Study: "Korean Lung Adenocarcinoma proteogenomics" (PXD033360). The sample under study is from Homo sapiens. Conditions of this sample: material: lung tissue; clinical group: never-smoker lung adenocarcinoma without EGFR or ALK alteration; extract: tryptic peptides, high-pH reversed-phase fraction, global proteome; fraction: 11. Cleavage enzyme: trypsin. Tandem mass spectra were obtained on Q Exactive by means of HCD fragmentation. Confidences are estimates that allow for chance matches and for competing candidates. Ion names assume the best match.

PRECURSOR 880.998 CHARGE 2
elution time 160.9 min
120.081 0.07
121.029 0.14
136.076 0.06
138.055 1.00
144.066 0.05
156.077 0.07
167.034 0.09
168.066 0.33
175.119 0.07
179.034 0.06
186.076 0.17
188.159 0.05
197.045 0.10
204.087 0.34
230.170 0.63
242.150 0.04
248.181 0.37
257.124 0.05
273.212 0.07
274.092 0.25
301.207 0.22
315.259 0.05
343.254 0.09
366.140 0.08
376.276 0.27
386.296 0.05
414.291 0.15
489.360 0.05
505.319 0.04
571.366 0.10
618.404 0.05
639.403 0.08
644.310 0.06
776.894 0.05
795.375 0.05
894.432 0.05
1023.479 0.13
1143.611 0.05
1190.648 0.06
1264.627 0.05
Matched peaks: 376.276 (y1 +K(+229.16)), 505.319 (y2 +E), 618.404 (y3 +I), 1190.648 (y9), 343.254 (b1 +(+229.16)-L), 571.366 (b3 +LD), 1143.611 (b9), 315.259 (a1), 230.170 (intact tag)
Potential peptides:
1) (+229.16)-LLDTEGLGDIEK(+229.16) [0.55]